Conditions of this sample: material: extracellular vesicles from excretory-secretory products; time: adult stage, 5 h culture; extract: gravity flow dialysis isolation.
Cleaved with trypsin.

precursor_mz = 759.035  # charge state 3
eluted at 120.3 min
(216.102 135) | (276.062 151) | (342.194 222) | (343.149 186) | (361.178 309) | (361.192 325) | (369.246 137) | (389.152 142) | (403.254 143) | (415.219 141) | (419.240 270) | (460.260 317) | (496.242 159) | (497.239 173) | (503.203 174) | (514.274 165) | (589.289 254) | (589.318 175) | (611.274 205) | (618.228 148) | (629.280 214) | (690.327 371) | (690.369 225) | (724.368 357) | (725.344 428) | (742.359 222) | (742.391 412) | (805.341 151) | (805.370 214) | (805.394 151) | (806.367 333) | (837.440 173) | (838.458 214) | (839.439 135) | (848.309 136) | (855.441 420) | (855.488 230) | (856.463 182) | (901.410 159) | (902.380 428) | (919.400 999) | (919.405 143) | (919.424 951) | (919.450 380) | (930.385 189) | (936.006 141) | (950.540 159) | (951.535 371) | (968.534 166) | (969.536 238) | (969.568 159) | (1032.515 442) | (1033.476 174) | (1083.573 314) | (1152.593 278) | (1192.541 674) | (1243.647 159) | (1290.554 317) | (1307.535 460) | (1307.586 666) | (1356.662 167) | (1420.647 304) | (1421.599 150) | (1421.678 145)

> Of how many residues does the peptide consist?
21 residues.

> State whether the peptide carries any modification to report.
Yes. Modification entry: carbamidomethylation on C12.

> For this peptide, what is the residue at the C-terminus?
R, arginine.

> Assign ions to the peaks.
| m/z | ion |
|---|---|
| 361.178 | y3 |
| 460.260 | y4 |
| 589.289 | y5 |
| 690.327 | y6 |
| 805.370 | y7 |
| 919.405 | y8 |
| 1032.515 | y9 |
| 1192.541 | y10 |
| 1307.535 | y11 |
| 1420.647 | y12 |
| 216.102 | b2 |
| 629.280 | b7 |
| 742.359 | b8 |
| 855.441 | b9 |
| 968.534 | b10 |
| 1083.573 | b11 |
| 1356.662 | b13 |
| 901.410 | y8-H2O |
| 902.380 | y8-NH3 |
| 496.242 | b6-H2O |
| 497.239 | b6-NH3 |
| 611.274 | b7-H2O |
| 724.368 | b8-H2O |
| 725.344 | b8-NH3 |
| 837.440 | b9-H2O |
| 950.540 | b10-H2O |
| 276.062 | internal DC[+57.0215] |

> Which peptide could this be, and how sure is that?
NTGGLADILIDC[+57.0215]INDTEVGER, probability 99%

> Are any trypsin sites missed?
No, none.

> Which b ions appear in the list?
b2, b7, b8, b9, b10, b11 and b13.

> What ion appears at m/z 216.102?
What appears at m/z 216.102 is b2, namely the first 2 residues (NT), charge 1+.